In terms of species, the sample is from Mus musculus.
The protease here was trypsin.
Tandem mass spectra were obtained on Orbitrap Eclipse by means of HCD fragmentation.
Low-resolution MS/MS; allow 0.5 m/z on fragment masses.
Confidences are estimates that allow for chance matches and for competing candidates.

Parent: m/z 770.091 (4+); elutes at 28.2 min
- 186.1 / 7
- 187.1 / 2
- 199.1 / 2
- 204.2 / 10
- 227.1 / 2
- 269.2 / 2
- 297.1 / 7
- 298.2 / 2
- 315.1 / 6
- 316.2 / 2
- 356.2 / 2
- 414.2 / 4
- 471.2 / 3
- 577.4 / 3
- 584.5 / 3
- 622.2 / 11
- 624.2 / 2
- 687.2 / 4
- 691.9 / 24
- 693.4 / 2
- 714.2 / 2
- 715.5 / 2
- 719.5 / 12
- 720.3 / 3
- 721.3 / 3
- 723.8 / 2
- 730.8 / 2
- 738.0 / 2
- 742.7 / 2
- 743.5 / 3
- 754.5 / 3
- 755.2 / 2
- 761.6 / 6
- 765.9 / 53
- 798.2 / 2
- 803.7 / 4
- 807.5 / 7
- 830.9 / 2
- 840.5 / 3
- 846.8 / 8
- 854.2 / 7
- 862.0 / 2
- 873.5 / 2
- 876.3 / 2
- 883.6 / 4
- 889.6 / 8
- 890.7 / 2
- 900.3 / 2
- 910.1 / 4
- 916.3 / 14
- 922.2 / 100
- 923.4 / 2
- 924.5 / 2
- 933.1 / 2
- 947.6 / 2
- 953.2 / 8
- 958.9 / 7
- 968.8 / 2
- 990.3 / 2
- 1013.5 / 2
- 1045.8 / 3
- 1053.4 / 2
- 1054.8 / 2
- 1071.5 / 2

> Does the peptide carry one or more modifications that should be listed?
Modifications to report: none.

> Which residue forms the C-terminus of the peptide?
Lysine, symbol K.

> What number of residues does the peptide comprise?
It has 27 residues.

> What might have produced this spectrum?
EGQPEEDGKEDLHEEVGKEDLHEEDGK
Probability correct: 99%

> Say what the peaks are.
y2-18 at 186.1 | y2 at 204.2 | b3-18 at 297.1 | b3 at 315.1 | y7(2+) at 414.2 | y5 at 577.4 | y16(3+) at 622.2 | y6 at 714.2 | precursor-18(4+) at 765.9 | y14(2+) at 807.5 | y22(3+) at 846.8 | y24(3+) at 922.2 | y17(2+) at 990.3 | y18(2+) at 1054.8 | y9 at 1071.5

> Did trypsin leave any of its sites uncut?
2: after K9 and K18.

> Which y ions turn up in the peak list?
y2, y5, y6, y7, y9, y14, y16, y17, y18, y22 and y24.

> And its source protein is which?
High mobility group nucleosome-binding domain-containing protein 5 (Hmgn5, Q9JL35), residues 237 to 263.